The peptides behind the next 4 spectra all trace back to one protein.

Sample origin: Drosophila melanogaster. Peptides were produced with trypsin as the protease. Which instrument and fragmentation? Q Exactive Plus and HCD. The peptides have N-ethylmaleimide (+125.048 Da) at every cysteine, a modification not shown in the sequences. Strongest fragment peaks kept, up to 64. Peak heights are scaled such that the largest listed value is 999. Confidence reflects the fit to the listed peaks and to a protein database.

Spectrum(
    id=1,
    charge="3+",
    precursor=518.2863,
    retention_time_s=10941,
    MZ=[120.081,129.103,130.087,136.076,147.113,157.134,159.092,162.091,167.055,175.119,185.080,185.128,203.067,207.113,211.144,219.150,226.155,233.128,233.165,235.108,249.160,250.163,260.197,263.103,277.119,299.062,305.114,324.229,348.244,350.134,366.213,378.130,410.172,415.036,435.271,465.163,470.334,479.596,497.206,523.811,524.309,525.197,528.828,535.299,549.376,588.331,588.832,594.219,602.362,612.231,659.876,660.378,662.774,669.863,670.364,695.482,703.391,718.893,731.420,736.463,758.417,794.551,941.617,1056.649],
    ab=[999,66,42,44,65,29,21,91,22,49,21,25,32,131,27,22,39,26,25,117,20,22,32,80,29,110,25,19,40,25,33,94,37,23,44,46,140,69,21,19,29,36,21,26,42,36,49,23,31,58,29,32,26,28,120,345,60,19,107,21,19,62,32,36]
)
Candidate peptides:
* FSDFDFVPKPLLK (prob. 99%)
Annotated peaks: 147.113: y1 | 260.197: y2 | 470.334: y4 | 695.482: y6 | 348.244: y6²⁺ | 794.551: y7 | 941.617: y8 | 1056.649: y9 | 528.828: y9²⁺ | 602.362: y10²⁺ | 659.876: y11²⁺ | 703.391: y12²⁺ | 235.108: b2 | 350.134: b3 | 497.206: b4 | 612.231: b5 | 129.103: y1-H2O | 130.087: y1-NH3 | 594.219: b5-H2O | 207.113: a2 | 203.067: internal SD | 211.144: internal PL | 226.155: internal PK | 263.103: internal DF | 324.229: internal PLL | 378.130: internal DFD | 410.172: internal FDF | 465.163: internal SDFD | 525.197: internal DFDF | 549.376: internal PKPLL | 120.081: Imm-F | 660.378: y11²⁺ iso1

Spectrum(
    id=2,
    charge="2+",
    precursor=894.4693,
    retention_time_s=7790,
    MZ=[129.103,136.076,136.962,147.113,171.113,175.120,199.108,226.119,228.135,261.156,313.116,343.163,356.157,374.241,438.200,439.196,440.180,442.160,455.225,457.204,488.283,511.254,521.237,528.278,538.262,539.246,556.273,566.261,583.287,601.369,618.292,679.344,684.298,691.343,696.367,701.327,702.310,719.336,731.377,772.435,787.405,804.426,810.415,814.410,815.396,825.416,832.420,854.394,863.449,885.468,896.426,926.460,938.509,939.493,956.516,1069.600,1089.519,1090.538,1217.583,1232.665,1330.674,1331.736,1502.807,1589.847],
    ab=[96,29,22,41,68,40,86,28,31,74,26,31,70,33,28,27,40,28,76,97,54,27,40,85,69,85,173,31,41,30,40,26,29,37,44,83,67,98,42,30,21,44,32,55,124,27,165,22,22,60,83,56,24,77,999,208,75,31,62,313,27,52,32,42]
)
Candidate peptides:
* TPSGNVYIPSGNLNINK (prob. 99%)
Annotated peaks: 147.113: y1 | 261.156: y2 | 374.241: y3 | 488.283: y4 | 601.369: y5 | 772.435: y7 | 956.516: y9 | 1069.600: y10 | 1232.665: y11 | 1331.736: y12 | 1502.807: y14 | 199.108: b2 | 343.163: b4 | 457.204: b5 | 556.273: b6 | 719.336: b7 | 832.420: b8 | 129.103: y1-H2O | 938.509: y9-H2O | 939.493: y9-NH3 | 439.196: b5-H2O | 440.180: b5-NH3 | 538.262: b6-H2O | 539.246: b6-NH3 | 701.327: b7-H2O | 702.310: b7-NH3 | 814.410: b8-H2O | 815.396: b8-NH3 | 171.113: a2 | 528.278: a6 | 691.343: a7 | 804.426: a8 | 885.468: p-H2O²⁺ | 228.135: internal NL | 356.157: internal PSGN | 455.225: internal PSGNV | 583.287: internal PSGNLN | 618.292: internal PSGNVY | 136.076: Imm-Y
Looks chimeric with: ENSELQYTFTEATTR [z=2] - 175.120: y1 | 825.416: y7 | 926.460: y8 | 1089.519: y9 | 1217.583: y10 | 1330.674: y11

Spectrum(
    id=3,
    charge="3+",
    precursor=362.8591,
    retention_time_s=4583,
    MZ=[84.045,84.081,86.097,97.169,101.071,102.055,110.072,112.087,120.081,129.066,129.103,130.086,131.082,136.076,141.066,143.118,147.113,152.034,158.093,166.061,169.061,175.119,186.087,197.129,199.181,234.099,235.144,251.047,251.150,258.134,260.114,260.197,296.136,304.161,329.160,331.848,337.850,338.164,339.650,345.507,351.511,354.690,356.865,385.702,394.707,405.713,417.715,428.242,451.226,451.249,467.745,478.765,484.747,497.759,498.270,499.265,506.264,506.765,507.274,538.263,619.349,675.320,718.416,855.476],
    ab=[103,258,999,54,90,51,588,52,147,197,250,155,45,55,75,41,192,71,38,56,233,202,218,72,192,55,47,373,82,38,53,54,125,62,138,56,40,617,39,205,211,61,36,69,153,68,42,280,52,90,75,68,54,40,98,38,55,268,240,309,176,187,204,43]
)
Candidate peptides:
* GQLIHSFER (prob. 90%)
Annotated peaks: 175.119: y1 | 304.161: y2 | 451.226: y3 | 538.263: y4 | 675.320: y5 | 338.164: y5²⁺ | 394.707: y6²⁺ | 451.249: y7²⁺ | 186.087: b2 | 329.160: y5-H2O²⁺ | 385.702: y6-H2O²⁺ | 506.765: y8-NH3²⁺ | 169.061: b2-NH3 | 158.093: a2 | 251.150: internal IH | 84.045: Imm-E-H2O | 86.097: Imm-L/I | 101.071: Imm-Q | 102.055: Imm-E | 110.072: Imm-H | 112.087: Imm-R-NH3 | 120.081: Imm-F

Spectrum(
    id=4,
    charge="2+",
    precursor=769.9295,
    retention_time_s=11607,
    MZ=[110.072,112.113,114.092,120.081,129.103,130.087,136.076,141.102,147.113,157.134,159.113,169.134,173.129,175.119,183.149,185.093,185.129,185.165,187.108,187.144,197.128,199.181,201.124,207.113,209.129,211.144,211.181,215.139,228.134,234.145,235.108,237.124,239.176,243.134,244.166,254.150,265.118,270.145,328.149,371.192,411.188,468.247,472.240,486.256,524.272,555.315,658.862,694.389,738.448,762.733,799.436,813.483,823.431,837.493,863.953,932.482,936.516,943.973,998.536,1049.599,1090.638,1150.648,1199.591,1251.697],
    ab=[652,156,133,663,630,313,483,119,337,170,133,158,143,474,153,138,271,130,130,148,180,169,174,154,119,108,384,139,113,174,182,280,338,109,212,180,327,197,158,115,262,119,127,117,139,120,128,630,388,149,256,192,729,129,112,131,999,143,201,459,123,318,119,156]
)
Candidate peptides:
* VSTTTLLEGFTLTR (prob. 90%)
Annotated peaks: 175.119: y1 | 694.389: y6 | 823.431: y7 | 936.516: y8 | 1049.599: y9 | 1150.648: y10 | 1251.697: y11 | 187.108: b2 | 270.145: b3-H2O | 371.192: b4-H2O | 472.240: b5-H2O | 159.113: a2 | 120.081: Imm-F

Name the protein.
Teneurin-m (Ten-m, O61307).